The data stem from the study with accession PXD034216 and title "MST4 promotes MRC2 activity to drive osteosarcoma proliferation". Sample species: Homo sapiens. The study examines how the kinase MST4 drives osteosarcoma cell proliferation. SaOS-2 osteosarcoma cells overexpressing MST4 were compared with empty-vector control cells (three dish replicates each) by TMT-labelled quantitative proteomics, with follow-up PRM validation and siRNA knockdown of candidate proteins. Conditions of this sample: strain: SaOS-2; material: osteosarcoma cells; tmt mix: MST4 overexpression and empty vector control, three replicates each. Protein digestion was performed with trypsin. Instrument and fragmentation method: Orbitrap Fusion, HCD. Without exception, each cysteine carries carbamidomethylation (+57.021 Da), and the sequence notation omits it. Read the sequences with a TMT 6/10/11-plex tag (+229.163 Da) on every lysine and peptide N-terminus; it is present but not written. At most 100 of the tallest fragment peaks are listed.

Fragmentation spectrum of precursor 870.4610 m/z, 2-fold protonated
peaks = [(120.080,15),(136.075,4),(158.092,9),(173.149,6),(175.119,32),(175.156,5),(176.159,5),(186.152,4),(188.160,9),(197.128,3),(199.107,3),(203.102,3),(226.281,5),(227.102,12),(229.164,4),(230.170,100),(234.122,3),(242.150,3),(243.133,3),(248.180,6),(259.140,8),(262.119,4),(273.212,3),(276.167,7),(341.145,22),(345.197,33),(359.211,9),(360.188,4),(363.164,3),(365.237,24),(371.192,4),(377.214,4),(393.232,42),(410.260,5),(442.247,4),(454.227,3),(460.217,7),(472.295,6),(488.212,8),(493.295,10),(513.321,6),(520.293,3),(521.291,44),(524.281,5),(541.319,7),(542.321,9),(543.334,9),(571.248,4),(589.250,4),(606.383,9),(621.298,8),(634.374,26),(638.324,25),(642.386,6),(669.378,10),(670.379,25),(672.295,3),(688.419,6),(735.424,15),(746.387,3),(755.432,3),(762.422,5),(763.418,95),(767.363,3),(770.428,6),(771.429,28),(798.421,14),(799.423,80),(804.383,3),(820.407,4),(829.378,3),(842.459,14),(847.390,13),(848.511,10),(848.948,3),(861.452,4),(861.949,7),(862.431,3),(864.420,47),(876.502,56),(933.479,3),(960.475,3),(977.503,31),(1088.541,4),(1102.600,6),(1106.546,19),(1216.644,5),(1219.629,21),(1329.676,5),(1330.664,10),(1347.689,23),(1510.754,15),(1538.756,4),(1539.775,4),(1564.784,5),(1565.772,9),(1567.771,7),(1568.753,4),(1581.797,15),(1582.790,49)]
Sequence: YQLEIPENFTTR
ID confidence: 0.99
Chemical formula: C76[13C]4H123N18[15N]O24; Precursor error: -1.1 ppm; Explained intensity: 63%; Bonds covered: 11 of 11; Protein: DNA mismatch repair protein Msh6 (MSH6, P52701); Precursor neutral mass: 1738.907 Da; Residues the ladder does not order: none
Interpreted peaks: 120.080 imm. F | 136.075 imm. Y | 158.092 y1-NH3 | 175.119 y1 | 199.107 int. PE-CO | 203.102 int. TT | 227.102 int. PE | 230.170 cleaved tag | 234.122 int. NF-CO | 242.150 int. QL | 243.133 int. LE | 259.140 y2-NH3 | 262.119 int. NF | 276.167 y2 | 341.145 int. PEN | 360.188 y3-NH3 | 363.164 int. NFT | 365.237 a1 | 371.192 int. QLE | 377.214 y3 | 393.232 b1 | 454.227 int. IPEN | 488.212 int. PENF | 493.295 a2 | 521.291 b2 | 524.281 y4 | 606.383 a3 | 621.298 y5-NH3 | 634.374 b3 | 638.324 y5 | 735.424 a4 | 746.387 b4-NH3 | 763.418 b4 | 767.363 y6 | 847.390 y7-NH3 | 848.511 a5 | 861.452 prec-H2O^2+ | 861.949 prec-NH3^2+ | 864.420 y7 | 876.502 b5 | 960.475 y8-NH3 | 977.503 y8 | 1088.541 y9-H2O | 1102.600 b7 | 1106.546 y9 | 1216.644 b8 | 1219.629 y10 | 1329.676 y11-H2O | 1330.664 y11-NH3 | 1347.689 y11